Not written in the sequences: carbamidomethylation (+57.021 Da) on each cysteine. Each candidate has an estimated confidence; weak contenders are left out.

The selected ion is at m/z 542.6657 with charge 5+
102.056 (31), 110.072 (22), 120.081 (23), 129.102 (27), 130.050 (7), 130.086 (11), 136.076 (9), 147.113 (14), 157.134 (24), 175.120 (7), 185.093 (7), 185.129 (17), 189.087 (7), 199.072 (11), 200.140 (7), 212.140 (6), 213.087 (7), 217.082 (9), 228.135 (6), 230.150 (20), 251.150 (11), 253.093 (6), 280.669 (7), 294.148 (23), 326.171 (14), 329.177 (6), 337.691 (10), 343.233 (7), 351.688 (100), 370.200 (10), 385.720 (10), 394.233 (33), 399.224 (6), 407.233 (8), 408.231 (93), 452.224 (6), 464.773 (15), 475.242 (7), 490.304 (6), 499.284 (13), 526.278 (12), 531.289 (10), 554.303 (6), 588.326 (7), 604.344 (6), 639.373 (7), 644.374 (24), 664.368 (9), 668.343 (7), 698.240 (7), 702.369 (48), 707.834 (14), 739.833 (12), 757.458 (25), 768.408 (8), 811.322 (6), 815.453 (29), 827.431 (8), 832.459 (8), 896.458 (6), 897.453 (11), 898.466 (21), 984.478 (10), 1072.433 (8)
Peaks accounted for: 147.11: y1, 294.15: y2, 407.23: y3, 554.30: y4, 668.34: y5, 896.46: y7, 739.83: y13^2, 251.15: b2, 475.24: b4, 588.33: b5, 702.37: b6, 351.69: b6^2, 815.45: b7, 408.23: b7^2, 464.77: b8^2, 129.10: y1-18, 130.09: y1-17, 230.15: y2-64, 343.23: y3-64, 490.30: y4-64, 604.34: y5-64, 832.46: y7-64, 707.83: y13-64^2, 370.20: b3-18, 399.22: b7-18^2, 499.28: b9-18^2, 189.09: internal-SE-28, 199.07: internal-SE-18, 200.14: internal-LN-28, 217.08: internal-SE, 228.14: internal-LN, 253.09: internal-HD, 452.22: internal-HSLN, 102.06: imm E, 110.07: imm H, 120.08: imm F
Potential peptides:
- HLHSLNLLSSEGGSDEHDINFLM(+15.99)K, 0.99
Modifications: oxidation on M23
Error: +2.1 ppm
Matched intensity: 66%
From protein: Angiotensin-converting enzyme (ACE, P12821)
Order taken from the database: H1-L2, H3-S4, S9-E11, G12-H17, D18-I19

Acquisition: Source organism: Homo sapiens. Conditions of this sample: material: ejaculated spermatozoa. Proteolysis: trypsin. How were the ions fragmented? By HCD.